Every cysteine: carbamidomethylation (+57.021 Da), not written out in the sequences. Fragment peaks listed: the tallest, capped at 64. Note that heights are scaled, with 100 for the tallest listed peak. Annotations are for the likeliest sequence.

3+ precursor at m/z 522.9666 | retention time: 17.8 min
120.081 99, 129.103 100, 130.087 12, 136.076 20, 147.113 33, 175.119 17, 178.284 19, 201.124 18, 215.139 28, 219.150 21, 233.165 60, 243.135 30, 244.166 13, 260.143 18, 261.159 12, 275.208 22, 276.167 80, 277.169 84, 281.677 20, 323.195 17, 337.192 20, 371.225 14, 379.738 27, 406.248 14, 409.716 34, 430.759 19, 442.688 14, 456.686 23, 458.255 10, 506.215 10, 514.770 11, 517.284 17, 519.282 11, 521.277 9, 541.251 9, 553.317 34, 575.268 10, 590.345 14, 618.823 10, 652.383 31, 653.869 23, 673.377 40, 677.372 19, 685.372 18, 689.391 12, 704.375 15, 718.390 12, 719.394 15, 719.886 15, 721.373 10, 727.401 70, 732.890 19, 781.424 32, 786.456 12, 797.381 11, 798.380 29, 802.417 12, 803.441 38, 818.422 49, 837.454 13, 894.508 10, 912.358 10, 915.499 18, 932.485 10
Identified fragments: 129.103 [y1-H2O] | 120.081 [imm(F)] | 727.401 [y11(2+)] | 233.165 [a2] | 673.377 [b5] | 553.317 [y4] | 147.113 [y1] | 781.424 [y6] | 652.383 [y5] | 653.869 [y10(2+)] | 275.208 [y2] | 337.192 [b5(2+)] | 915.499 [b7] | 517.284 [precursor-NH3(3+)] | 406.248 [y3] | 130.087 [y1-NH3] | 261.159 [b2] | 786.456 [b6] | 718.390 [y11-H2O(2+)] | 458.255 [b7(2+)] | 894.508 [y7]
Putative IDs:
1. IFRQQLEVFMKK, 99%
Molecular formula: C73H119N19O17S
Precursor mass error: +1.8 ppm
Explained intensity: 43%
Cleavages seen: 9 of 11
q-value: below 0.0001
Precursor neutral mass: 1565.878 Da
Residues the ladder does not order: R3-Q5

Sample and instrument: Taxon: Mus musculus. Recorded for this sample: material: chromatoid body from testis; genotype: Smg6 germ-cell conditional knockout (Ngn3-Cre); extract: DDX4 immunoprecipitation (chromatoid body isolation). Cleaved with trypsin. Instrument: LTQ Orbitrap Elite, HCD.